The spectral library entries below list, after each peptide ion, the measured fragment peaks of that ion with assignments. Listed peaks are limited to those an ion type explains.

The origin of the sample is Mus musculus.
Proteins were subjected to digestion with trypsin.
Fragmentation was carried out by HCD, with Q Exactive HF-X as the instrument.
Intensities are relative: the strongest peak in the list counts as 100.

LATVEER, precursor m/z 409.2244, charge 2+
74.061	10	immonium T
84.045	6	immonium E-H2O
86.097	100	immonium L/I
157.134	28	a2
175.119	18	y1
185.129	17	b2
304.162	10	y2
343.678	5	y6-H2O++
433.205	12	y3
532.272	8	y4
633.320	24	y5
686.343	4	y6-H2O
704.352	10	y6
Chance of being right: 0.99

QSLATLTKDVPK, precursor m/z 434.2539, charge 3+
129.102	100	y1-H2O
147.113	74	y1
244.165	39	y2
312.156	19	b3-NH3
486.791	17	y9++
520.291	7	b10-H2O++
586.356	8	y5
687.403	13	y6
800.492	5	y7
901.534	3	y8
Chance of being right: 0.99

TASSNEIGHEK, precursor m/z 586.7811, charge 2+
84.045	3	immonium E-H2O
84.082	25	immonium K-NH3
86.097	4	immonium L/I
87.056	3	immonium N
129.103	44	y1-H2O
130.086	11	y1-NH3
145.098	100	a2
147.113	18	y1
173.092	62	b2
242.113	6	b3-H2O
258.145	5	y2-H2O
260.124	7	b3
267.107	4	int HE
276.156	8	y2
324.130	5	int GHE
329.147	3	b4-H2O
413.216	7	y3
470.236	24	y4
491.735	5	y9-H2O++
492.233	5	y9-H2O++ 13C
712.362	7	y6
826.404	12	y7
913.441	18	y8
982.457	4	y9-H2O
983.442	5	y9-NH3
1000.471	44	y9
1071.510	4	y10
Chance of being right: 0.99